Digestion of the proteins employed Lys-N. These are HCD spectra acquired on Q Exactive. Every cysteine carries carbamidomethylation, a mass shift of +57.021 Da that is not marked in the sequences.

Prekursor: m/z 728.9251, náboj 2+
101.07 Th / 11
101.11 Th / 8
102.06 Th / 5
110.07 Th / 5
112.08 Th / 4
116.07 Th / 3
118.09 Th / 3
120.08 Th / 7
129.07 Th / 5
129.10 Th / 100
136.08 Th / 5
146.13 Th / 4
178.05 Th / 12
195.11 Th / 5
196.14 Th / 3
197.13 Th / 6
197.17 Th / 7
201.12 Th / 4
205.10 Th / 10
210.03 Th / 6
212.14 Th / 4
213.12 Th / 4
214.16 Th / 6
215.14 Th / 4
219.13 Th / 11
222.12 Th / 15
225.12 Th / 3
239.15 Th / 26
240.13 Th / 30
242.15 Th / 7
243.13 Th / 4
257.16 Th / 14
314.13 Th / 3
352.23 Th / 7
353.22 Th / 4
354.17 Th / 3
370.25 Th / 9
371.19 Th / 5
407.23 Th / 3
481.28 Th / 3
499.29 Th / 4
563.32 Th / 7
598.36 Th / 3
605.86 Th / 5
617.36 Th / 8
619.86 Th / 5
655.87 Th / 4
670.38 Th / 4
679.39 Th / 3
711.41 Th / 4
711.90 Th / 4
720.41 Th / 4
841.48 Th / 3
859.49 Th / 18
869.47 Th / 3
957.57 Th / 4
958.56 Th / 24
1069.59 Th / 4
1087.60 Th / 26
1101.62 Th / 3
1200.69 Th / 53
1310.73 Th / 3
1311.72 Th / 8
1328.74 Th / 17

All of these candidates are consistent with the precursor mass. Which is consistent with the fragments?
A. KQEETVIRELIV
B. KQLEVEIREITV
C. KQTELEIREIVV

It's B: KQLEVEIREITV. A count of matched b and y ions gives 5 for A, 15 for B and 5 for C.

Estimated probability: 99%
Interpreted peaks:
immonium Q	101.07
a1+	101.11
immonium E	102.06
y1+	118.09
int(IT-H2O)	197.13
y2-H2O+	201.12
int(QL-CO)	214.16
int(IT)	215.14
y2+	219.13
int(LE-H2O)	225.12
b2-H2O+	239.15
b2-NH3+	240.13
int(QL)	242.15
int(LE)	243.13
b2+	257.16
b3-H2O+	352.23
b3-NH3+	353.22
b3+	370.25
int(QLE)	371.19
b4-H2O+	481.28
b4+	499.29
b9++	563.32
b5+	598.36
y5+	617.36
b10++	619.86
y11-H2O++	655.87
b11++	670.38
p-NH3++	720.41
y7-H2O+	841.48
y7+	859.49
y8+	958.56
y9-H2O+	1069.59
y9+	1087.60
y10+	1200.69
y11-H2O+	1310.73
y11-NH3+	1311.72
y11+	1328.74